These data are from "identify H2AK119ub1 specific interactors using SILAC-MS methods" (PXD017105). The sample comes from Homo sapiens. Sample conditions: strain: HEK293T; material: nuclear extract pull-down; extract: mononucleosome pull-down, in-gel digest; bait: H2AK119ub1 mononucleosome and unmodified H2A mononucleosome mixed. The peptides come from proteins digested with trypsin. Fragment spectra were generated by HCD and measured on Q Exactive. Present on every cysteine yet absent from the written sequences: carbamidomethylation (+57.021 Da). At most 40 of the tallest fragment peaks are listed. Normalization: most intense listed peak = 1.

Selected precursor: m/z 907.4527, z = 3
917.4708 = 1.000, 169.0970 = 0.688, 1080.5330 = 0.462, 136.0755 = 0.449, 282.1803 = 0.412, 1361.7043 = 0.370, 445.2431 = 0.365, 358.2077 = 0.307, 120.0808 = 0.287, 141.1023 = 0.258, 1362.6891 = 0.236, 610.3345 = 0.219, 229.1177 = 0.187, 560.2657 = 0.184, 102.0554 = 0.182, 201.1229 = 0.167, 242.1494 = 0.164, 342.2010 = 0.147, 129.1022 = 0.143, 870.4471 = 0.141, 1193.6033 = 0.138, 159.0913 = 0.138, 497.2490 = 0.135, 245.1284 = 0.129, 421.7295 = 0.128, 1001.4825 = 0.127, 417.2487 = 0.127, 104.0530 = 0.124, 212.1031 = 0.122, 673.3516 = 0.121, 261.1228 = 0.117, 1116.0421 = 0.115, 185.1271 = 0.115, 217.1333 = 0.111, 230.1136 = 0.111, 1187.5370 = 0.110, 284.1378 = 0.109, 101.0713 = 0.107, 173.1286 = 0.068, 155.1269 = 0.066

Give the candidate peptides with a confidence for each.
LPWVNPYMEGATPAIYPFLDSPNK (99%)

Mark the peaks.
- 358.2077: y3
- 445.2431: y4
- 560.2657: y5
- 673.3516: y6
- 917.4708: y8
- 1080.5330: y9
- 1193.6033: y10
- 1361.7043: y12
- 610.3345: b5
- 870.4471: b7
- 1001.4825: b8
- 1187.5370: b10
- 129.1022: y1-H2O
- 141.1023: int. PA-CO
- 169.0970: int. PA
- 185.1271: int. AI
- 201.1229: int. LD-CO
- 212.1031: int. NP
- 217.1333: int. PF-CO
- 229.1177: int. LD
- 230.1136: int. GAT
- 245.1284: int. PF
- 261.1228: int. PY
- 282.1803: int. PAI
- 284.1378: int. PW
- 497.2490: int. PWVN
- 102.0554: Imm-E
- 104.0530: Imm-M
- 120.0808: Imm-F
- 136.0755: Imm-Y
- 159.0913: Imm-W

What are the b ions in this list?
b5, b7, b8 and b10.

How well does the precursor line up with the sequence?
Calculation gives m/z 907.4525, hence an error of +0.2 ppm.